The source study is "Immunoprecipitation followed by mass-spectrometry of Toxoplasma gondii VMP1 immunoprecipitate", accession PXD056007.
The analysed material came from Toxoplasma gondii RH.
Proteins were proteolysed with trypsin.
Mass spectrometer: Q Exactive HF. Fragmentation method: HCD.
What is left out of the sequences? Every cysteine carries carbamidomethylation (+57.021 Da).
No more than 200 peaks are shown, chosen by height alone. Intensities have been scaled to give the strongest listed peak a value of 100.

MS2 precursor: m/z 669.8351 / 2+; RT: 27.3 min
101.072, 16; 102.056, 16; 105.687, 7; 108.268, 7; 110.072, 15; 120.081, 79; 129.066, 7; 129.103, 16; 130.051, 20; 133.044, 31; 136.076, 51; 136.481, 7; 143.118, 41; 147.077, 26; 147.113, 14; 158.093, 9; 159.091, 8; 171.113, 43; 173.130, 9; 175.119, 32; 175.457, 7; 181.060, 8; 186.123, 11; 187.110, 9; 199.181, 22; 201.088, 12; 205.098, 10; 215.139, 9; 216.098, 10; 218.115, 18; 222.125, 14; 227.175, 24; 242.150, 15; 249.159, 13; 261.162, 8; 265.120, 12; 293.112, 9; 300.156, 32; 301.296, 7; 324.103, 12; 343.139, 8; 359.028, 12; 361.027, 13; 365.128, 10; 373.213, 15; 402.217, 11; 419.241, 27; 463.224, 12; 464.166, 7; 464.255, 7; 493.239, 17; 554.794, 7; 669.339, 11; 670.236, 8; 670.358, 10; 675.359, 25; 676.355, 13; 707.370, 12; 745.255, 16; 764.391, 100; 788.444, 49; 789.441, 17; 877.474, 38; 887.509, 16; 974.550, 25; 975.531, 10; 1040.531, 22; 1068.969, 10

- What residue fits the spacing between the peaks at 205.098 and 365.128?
  A difference of 160.030 is observed; it matches cysteine (C) with carbamidomethylation, residue mass 160.031.

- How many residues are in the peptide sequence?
  11 residues long.

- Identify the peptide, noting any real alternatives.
  FGCSVLQQPFR (almost certain, 99%)

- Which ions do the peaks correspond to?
  101.072 Imm-Q, 120.081 Imm-F, 133.044 Imm-C(cam), 158.093 y1-NH3, 175.119 y1, 205.098 b2, 365.128 b3, 402.217 y3-NH3, 419.241 y3, 675.359 y5, 788.444 y6, 789.441 y6 13C, 887.509 y7, 974.550 y8

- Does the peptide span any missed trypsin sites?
  No site was missed.

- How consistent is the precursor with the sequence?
  A theoretical m/z of 669.8348 puts the error at +0.5 ppm.

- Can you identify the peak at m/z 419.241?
  m/z 419.241, ion y3, the last 3 residues (PFR), charge 1+.

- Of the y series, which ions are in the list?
  y1, y3, y5, y6, y7 and y8.